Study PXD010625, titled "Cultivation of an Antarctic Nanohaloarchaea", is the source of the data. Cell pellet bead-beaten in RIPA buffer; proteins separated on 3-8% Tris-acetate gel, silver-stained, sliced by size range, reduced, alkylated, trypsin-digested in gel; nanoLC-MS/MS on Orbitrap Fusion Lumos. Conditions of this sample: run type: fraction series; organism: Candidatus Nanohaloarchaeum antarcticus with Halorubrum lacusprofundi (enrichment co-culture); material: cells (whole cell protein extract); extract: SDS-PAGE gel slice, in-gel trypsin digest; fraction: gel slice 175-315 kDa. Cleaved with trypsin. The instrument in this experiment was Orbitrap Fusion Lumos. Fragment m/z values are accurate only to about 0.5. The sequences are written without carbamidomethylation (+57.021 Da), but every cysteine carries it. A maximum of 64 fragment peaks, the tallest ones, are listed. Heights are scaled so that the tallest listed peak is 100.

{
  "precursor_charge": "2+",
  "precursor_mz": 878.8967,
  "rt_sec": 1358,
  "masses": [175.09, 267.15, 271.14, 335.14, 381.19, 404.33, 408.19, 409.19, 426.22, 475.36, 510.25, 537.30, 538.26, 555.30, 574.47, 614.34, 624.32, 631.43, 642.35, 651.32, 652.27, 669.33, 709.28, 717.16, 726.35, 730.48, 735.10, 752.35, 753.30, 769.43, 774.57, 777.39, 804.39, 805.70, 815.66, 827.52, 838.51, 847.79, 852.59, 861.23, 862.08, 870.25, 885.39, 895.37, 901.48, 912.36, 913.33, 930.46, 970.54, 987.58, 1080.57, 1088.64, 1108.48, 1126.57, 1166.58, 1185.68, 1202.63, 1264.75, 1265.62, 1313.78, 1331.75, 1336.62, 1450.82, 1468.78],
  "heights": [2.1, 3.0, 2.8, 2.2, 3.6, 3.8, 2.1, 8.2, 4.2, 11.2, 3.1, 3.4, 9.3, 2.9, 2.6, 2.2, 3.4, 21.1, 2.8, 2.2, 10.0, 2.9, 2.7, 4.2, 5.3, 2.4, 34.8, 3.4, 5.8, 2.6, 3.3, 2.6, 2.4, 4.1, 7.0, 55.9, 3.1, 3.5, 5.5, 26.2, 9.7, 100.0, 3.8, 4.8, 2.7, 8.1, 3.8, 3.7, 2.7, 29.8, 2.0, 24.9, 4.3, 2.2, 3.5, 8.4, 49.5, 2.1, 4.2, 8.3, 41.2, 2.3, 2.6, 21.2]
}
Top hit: QCHENTCPVGVATQR
Probability correct: 99%
Mods: only the fixed ones; Chemical formula: C69H113N25O25S2; Calculated monoisotopic mass: 1755.7781 Da; Error: +0.4 ppm; Neutral mass: 1755.779 Da; Residues the ladder does not order: Q1-C2, T13-Q14
Annotated peaks:
175.09,y(1)
271.14,b(2)-18
404.33,y(3)
408.19,b(3)-18
409.19,b(3)-17
426.22,b(3)
475.36,y(4)
537.30,b(4)-18
538.26,b(4)-17
555.30,b(4)
574.47,y(5)
614.34,y(6)-17
631.43,y(6)
651.32,b(5)-18
652.27,b(5)-17
669.33,b(5)
730.48,y(7)
735.10,y(13)^2
752.35,b(6)-18
753.30,b(6)-17
827.52,y(8)
870.25,precursor-18^2
912.36,b(7)-18
930.46,b(7)
970.54,y(9)-17
987.58,y(9)
1088.64,y(10)
1108.48,b(9)-18
1126.57,b(9)
1166.58,b(10)-17
1185.68,y(11)-17
1202.63,y(11)
1265.62,b(11)-17
1313.78,y(12)-18
1331.75,y(12)
1336.62,b(12)-17
1450.82,y(13)-18
1468.78,y(13)